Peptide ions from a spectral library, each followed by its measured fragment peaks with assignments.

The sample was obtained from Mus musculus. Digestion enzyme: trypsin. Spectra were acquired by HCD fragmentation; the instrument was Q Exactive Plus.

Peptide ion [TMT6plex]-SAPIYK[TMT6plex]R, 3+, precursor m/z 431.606
107.967 / 13
109.076 / 14
110.071 / 9
116.070 / 7
136.075 / 26 Imm-Y
158.092 / 9 y1-NH3
175.118 / 54 y1
183.148 / 9
188.159 / 7
230.169 / 100 whole tag
247.196 / 17
248.180 / 40
260.191 / 6
263.190 / 7
273.175 / 16
288.186 / 93
317.201 / 35 b1
347.167 / 19
360.243 / 7 a2
376.274 / 9
388.238 / 67 b2
399.228 / 8
399.729 / 13
400.275 / 13
410.623 / 10
414.080 / 7
453.291 / 12 y5^2+
488.807 / 6 y6^2+
515.348 / 9 y2-NH3
532.324 / 13
559.849 / 7 b6^2+
567.843 / 23
568.342 / 41
568.844 / 44
570.341 / 10
598.374 / 16 b4
635.405 / 8
678.410 / 14 y3-NH3
978.546 / 7
982.573 / 8
Match confidence: very high

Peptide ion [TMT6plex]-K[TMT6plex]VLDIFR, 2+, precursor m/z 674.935
110.071 / 7
120.080 / 14 Imm-F
158.092 / 9 y1-NH3
159.091 / 13
175.118 / 76 y1
175.143 / 11
230.169 / 44 whole tag
248.180 / 8
276.190 / 7
305.159 / 13 y2-NH3
322.186 / 8 y2
343.750 / 6
387.192 / 10
421.812 / 6
435.269 / 100 y3
447.254 / 13
451.714 / 9
457.805 / 73 b4^2+
488.212 / 8
502.209 / 12
514.346 / 13 b5^2+
562.284 / 6
587.425 / 21 b1
587.882 / 8 b6^2+
596.882 / 7
633.327 / 8
644.921 / 14
666.423 / 23 precursor-NH3^2+
686.491 / 7 b2
690.351 / 10
757.476 / 8
762.442 / 7 y6
777.384 / 30
914.602 / 64 b4
1021.421 / 15
1027.684 / 7 b5
1174.728 / 9
1176.726 / 6
1190.740 / 16
1191.738 / 38
Match confidence: very high

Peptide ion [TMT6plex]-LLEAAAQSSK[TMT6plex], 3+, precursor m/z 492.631
101.071 / 16 Imm-Q
110.071 / 5
115.087 / 8
171.076 / 6
175.118 / 8
183.076 / 6
185.164 / 4
198.087 / 5
199.071 / 5
200.102 / 14 internal AQ
230.169 / 60 whole tag
248.179 / 6
313.179 / 4
315.258 / 9 a1
321.690 / 6
328.711 / 6
330.697 / 15 y4-H2O^2+
343.253 / 27 b1
364.229 / 4
376.274 / 48 y1
456.337 / 25 b2
463.306 / 64 y2
487.305 / 4
514.316 / 4
529.308 / 4
532.327 / 6 y3-H2O
550.338 / 75 y3
557.382 / 9 a3
584.323 / 6
585.379 / 85 b3
628.422 / 8 a4
632.356 / 4
643.360 / 5
656.416 / 100 b4
660.385 / 7 y4-H2O
661.369 / 28 y4-NH3
678.395 / 15 y4
699.457 / 8 a5
727.452 / 79 b5
798.490 / 14 b6
Match confidence: very high